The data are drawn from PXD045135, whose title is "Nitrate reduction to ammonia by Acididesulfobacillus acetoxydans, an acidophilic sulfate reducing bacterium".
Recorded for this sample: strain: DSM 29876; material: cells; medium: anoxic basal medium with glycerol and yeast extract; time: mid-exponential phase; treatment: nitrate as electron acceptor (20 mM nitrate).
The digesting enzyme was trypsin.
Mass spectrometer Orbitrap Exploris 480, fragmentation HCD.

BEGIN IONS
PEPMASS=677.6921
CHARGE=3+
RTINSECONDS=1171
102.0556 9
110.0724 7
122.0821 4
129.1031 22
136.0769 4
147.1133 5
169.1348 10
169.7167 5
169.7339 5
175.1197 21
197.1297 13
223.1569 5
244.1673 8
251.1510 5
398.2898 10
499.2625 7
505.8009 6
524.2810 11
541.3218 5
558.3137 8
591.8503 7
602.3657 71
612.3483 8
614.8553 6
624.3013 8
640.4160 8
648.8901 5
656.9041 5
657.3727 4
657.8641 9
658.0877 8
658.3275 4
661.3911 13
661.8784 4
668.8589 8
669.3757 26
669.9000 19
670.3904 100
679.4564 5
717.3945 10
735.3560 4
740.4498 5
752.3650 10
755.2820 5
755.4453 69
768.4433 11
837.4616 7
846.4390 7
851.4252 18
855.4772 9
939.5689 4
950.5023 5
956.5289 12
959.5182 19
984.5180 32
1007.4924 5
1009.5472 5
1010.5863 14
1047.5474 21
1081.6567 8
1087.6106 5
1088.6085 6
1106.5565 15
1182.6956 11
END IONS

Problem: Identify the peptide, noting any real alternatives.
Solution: RVNELGVSEPVVQADYQK - 99%

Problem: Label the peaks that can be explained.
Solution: 102.0556 immonium E, 129.1031 y1-H2O, 136.0769 immonium Y, 147.1133 y1, 499.2625 b4, 524.2810 y9++, 612.3483 b5, 624.3013 y5, 669.3757 b6, 740.4498 a7, 752.3650 y6, 768.4433 b7, 837.4616 b8-H2O, 851.4252 y7, 855.4772 b8, 950.5023 y8, 956.5289 a9, 984.5180 b9, 1047.5474 y9

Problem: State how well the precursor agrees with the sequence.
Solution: theoretical_mz=677.6884; error=+5.5 ppm.

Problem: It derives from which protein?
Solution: Protein translocase subunit SecD (secD, A0A8S0WYV4), residues 74 to 91.

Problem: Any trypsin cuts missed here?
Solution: 1 left uncut: after R1.

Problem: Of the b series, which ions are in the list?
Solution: b4, b5, b6, b7, b8 and b9.